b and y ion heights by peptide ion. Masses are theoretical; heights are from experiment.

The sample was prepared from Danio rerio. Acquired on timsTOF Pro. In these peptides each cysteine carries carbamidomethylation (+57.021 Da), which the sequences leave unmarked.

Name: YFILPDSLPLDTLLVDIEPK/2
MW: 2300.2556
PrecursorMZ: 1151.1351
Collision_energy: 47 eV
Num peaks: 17
244.166 351 y2
311.139 693 b2
373.208 81 y3
424.223 495 b3
486.292 270 y4
537.307 999 b4
601.319 522 y5
634.360 387 b5
700.388 162 y6
749.387 387 b6
813.472 351 y7
836.419 306 b7
926.556 171 y8
949.503 117 b8
1027.603 90 y9
1142.630 315 y10
1352.767 81 y12

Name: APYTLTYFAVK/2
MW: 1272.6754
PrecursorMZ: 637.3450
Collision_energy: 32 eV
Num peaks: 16
246.181 234 y2
317.218 219 y3
332.160 414 b3
433.208 70 b4
464.287 320 y4
546.292 765 b5
627.350 429 y5
647.340 336 b6
728.398 601 y6
810.403 203 b7
841.482 70 y7
942.529 999 y8
957.472 180 b8
1028.509 70 b9
1105.593 78 y9
1202.646 359 y10

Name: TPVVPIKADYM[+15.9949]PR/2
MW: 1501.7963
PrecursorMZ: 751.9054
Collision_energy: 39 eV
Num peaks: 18
199.108 120 b2
272.172 74 y2
298.176 999 b3
397.245 580 b4
419.207 160 y3
494.297 37 b5
582.270 177 y4
607.381 118 b6
697.297 252 y5
735.476 52 b7
768.334 109 y6
806.513 68 b8
896.429 87 y7
921.540 50 b9
1009.514 18 y8
1106.566 37 y9
1205.635 55 y10
1304.703 20 y11

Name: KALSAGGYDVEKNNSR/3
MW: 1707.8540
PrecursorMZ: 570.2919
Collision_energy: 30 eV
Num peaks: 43
200.139 32 b2
262.151 49 y2
264.661 63 b6²⁺
293.171 44 b7²⁺
309.670 171 y5²⁺
313.223 138 b3
374.191 218 y6²⁺
374.703 76 b8²⁺
376.194 318 y3
400.255 161 b4
423.725 214 y7²⁺
432.217 74 b9²⁺
471.293 106 b5
481.239 118 y8²⁺
481.751 128 b10²⁺
490.237 699 y4
528.314 104 b6
546.272 38 b11²⁺
562.770 65 y9²⁺
585.336 150 b7
591.281 138 y10²⁺
610.320 58 b12²⁺
618.332 537 y5
619.792 478 y11²⁺
655.310 410 y12²⁺
667.341 56 b13²⁺
698.826 898 y13²⁺
724.362 26 b14²⁺
747.374 999 y6
748.399 155 b8
755.368 310 y14²⁺
767.878 35 b15²⁺
790.887 520 y15²⁺
846.443 279 y7
863.426 281 b9
961.470 322 y8
962.494 183 b10
1091.537 68 b11
1124.533 43 y9
1181.555 43 y10
1238.576 80 y11
1309.613 27 y12
1396.645 32 y13

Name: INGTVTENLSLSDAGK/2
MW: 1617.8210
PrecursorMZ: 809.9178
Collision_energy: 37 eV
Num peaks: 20
228.134 189 b2
275.171 500 y3
285.156 297 b3
386.203 554 b4
390.198 702 y4
477.230 742 y5
485.272 635 b5
586.320 554 b6
590.314 405 y6
677.346 999 y7
715.362 149 b7
790.430 122 y8
829.405 270 b8
904.473 419 y9
942.489 283 b9
1033.516 607 y10
1134.564 837 y11
1142.605 122 b11
1233.632 243 y12
1391.701 203 y14

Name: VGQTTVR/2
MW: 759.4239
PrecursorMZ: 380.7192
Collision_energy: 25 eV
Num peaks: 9
274.187 171 y2
285.156 112 b3
375.235 229 y3
386.203 95 b4
476.283 316 y4
487.251 30 b5
586.320 91 b6
604.341 186 y5
661.363 999 y6

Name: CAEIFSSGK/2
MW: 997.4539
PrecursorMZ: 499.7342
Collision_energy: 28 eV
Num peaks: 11
204.134 346 y2
232.075 385 b2
291.166 218 y3
361.118 809 b3
378.198 357 y4
474.202 419 b4
525.267 859 y5
621.270 262 b5
638.351 999 y6
767.393 815 y7
838.430 223 y8

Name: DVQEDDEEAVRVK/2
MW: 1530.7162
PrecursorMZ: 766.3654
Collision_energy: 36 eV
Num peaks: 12
343.161 771 b3
402.282 771 y3
472.204 899 b4
501.351 699 y4
572.388 642 y5
587.231 999 b5
701.430 328 y6
702.258 200 b6
830.473 557 y7
945.500 671 y8
1060.527 913 y9
1317.628 414 y11

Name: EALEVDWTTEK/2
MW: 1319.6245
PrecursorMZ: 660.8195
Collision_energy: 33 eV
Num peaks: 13
201.087 846 b2
276.155 468 y2
314.171 369 b3
377.203 693 y3
443.214 234 b4
478.251 999 y4
542.282 387 b5
657.309 180 b6
664.330 414 y5
779.357 441 y6
878.425 486 y7
1007.468 333 y8
1120.552 396 y9

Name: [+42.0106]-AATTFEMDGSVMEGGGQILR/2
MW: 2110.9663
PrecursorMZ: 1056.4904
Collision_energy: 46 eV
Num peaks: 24
286.140 209 b3
288.203 75 y2
387.187 403 b4
401.287 671 y3
529.346 320 y4
534.256 432 b5
586.367 708 y5
643.389 320 y6
663.298 999 b6
700.410 917 y7
794.339 388 b7
829.453 552 y8
909.366 365 b8
960.493 537 y9
966.387 231 b9
1053.419 373 b10
1059.562 216 y10
1146.594 447 y11
1152.488 82 b11
1203.615 320 y12
1283.528 97 b12
1318.642 380 y13
1449.682 89 y14
1578.725 82 y15

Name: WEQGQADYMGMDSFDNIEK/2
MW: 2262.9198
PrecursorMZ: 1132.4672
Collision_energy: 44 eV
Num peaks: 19
276.155 671 y2
316.129 999 b2
389.239 164 y3
444.188 716 b3
501.209 388 b4
503.282 671 y4
618.309 432 y5
629.268 716 b5
700.305 477 b6
765.378 686 y6
815.332 403 b7
852.410 745 y7
967.437 298 y8
978.395 134 b8
1098.477 313 y9
1109.436 492 b9
1155.499 179 y10
1166.457 283 b10
1286.539 805 y11

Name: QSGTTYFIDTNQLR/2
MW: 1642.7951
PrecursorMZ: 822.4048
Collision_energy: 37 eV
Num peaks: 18
288.203 572 y2
374.167 465 b4
416.262 229 y3
475.215 160 b5
530.305 267 y4
631.352 458 y5
638.278 397 b6
746.379 999 y6
785.346 442 b7
859.463 69 y7
898.430 381 b8
1006.532 420 y8
1013.457 153 b9
1169.595 259 y9
1270.643 76 y10
1356.607 206 b12
1371.690 160 y11
1428.712 206 y12

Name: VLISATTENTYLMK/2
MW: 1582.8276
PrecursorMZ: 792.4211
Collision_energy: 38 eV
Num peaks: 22
213.160 601 b2
278.153 506 y2
326.244 479 b3
391.237 269 y3
413.276 245 b4
484.313 513 b5
554.301 44 y4
585.361 99 b6
655.348 200 y5
769.391 326 y6
815.451 85 b8
898.434 449 y7
929.494 75 b9
999.482 999 y8
1030.542 31 b10
1100.529 75 y9
1171.566 336 y10
1193.605 34 b11
1258.598 184 y11
1306.689 41 b12
1371.682 109 y12
1484.766 136 y13

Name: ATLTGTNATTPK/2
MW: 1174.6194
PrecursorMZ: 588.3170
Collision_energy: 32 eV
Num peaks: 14
244.166 684 y2
286.176 793 b3
345.213 304 y3
387.224 912 b4
446.261 597 y4
517.298 999 y5
631.341 749 y6
659.336 576 b7
730.373 358 b8
732.389 554 y7
789.410 869 y8
831.421 315 b9
890.458 565 y9
1003.542 391 y10